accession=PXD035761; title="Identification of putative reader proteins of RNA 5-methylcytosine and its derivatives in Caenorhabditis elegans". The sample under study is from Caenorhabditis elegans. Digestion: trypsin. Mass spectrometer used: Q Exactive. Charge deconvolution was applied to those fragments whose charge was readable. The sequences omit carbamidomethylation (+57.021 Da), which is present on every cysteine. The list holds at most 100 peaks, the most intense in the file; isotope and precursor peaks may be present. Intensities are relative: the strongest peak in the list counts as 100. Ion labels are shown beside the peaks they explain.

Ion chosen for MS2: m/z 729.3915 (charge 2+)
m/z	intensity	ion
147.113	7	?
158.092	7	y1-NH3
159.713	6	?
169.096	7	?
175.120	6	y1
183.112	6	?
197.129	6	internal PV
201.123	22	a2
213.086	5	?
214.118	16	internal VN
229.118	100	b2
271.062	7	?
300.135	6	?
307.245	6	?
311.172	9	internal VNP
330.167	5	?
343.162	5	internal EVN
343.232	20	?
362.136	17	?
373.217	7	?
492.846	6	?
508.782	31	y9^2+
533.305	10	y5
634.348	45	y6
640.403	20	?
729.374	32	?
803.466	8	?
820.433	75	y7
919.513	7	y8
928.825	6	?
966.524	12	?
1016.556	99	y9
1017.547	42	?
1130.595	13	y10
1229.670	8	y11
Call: VEVNPVWTGTISR
Match confidence: high
Mods: none; Monoisotopic mass: 1456.7674 Da; Mass error: +0.7 ppm; Cleavages seen: 8 of 12; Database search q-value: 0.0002; Protein: rRNA biogenesis protein RRP5 (let-716, Q18038); Location: 1127-1139; Taxon: Caenorhabditis elegans; Neutral mass: 1456.768 Da; Stretches of unproven order: V1-E2, G9-S12